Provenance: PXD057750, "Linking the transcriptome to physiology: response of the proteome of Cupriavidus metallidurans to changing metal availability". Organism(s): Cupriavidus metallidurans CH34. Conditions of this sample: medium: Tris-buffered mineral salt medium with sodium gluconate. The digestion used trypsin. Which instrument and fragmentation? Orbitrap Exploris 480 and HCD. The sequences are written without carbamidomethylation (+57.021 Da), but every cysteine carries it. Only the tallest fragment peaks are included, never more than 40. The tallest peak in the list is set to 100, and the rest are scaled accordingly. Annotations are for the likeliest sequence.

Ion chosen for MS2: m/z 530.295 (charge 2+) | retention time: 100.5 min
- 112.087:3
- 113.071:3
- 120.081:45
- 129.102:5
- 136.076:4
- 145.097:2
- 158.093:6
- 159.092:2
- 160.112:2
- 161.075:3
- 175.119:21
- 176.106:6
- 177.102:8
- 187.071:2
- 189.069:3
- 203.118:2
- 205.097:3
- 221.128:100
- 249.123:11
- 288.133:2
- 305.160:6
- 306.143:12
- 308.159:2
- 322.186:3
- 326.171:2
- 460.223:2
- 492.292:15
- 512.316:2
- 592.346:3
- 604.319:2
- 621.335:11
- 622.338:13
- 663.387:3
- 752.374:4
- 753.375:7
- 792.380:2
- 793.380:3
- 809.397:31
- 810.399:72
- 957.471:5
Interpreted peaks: {"592.346": "y5", "663.387": "y6 +A", "326.171": "b3 +(-17.03)-QLT", "129.102": "y1-H2O", "308.159": "b3-H2O", "120.081": "immonium F"}
First choice: (-17.03)-QLTAAGFQLK
ID confidence: probable
Monoisotopic mass: 1058.5760 Da
Intensity explained: 14%
Bonds covered: 3 of 9
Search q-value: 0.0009
Source protein: Putative regulatory protein FmdB zinc ribbon domain-containing protein (Rmet_0376, Q1LRG4)
Protein's organism: Cupriavidus metallidurans
Residues whose order the peaks leave open: Q1-T3, G6-K10
Probable co-eluting peptide: TFGMEGLFR/2 at m/z 529.26, with y1 175.119, b2 249.123, b3 306.143, y2 322.186, y4 492.292, y5 621.335, y6 752.374, y7 809.397